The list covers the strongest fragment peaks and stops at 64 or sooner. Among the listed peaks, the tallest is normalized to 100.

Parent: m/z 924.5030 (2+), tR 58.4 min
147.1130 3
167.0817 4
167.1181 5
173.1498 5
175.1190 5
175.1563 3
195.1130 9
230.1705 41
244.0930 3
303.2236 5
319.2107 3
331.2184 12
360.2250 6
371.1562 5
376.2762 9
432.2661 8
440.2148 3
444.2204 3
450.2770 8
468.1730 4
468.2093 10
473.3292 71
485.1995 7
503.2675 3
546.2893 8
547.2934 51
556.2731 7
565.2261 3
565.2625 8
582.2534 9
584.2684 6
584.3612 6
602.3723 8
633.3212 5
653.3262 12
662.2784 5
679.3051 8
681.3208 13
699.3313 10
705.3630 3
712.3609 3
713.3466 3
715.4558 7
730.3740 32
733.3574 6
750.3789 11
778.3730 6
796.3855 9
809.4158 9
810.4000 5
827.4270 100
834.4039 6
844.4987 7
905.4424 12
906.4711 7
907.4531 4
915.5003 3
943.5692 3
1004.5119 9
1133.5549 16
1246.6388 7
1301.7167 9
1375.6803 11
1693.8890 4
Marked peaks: 230.1705 -> whole tag | 303.2236 -> a1 | 331.2184 -> b1 | 376.2762 -> y1 | 432.2661 -> b2 | 473.3292 -> y2 | 547.2934 -> b3 | 584.3612 -> y3-H2O | 602.3723 -> y3 | 705.3630 -> a5 | 715.4558 -> y4 | 733.3574 -> b5 | 834.4039 -> b6 | 844.4987 -> y5 | 905.4424 -> b7 | 915.5003 -> parent-H2O^2 | 943.5692 -> y6 | 1004.5119 -> b8 | 1133.5549 -> b9 | 1246.6388 -> b10 | 1301.7167 -> y10 | 1375.6803 -> b11
Rank 1: (tmt)-TTN(deam)GETAVELEPK(tmt)
Estimated confidence: near certain
Elemental formula: C74[13C]8H136N16[15N]2O29
Calculated mass: 1846.9930 Da
Precursor mass error: -0.8 ppm
Explained intensity: 45%
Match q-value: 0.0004
Source protein: Recombination repair protein 1 (Rrp1, P27864)
Protein positions: 289-301
Organism: Drosophila melanogaster
Order not shown by the fragments: G4-E5

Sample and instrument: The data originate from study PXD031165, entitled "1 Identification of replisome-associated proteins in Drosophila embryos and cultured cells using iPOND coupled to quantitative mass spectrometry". Species of origin: Drosophila melanogaster. Recorded for this sample: extract: iPOND streptavidin pull-down of EdU-labelled nascent chromatin; multiplexed conditions: EdU pulse and thymidine chase replicates. The proteins were cleaved with trypsin. Note that fragmentation was by HCD.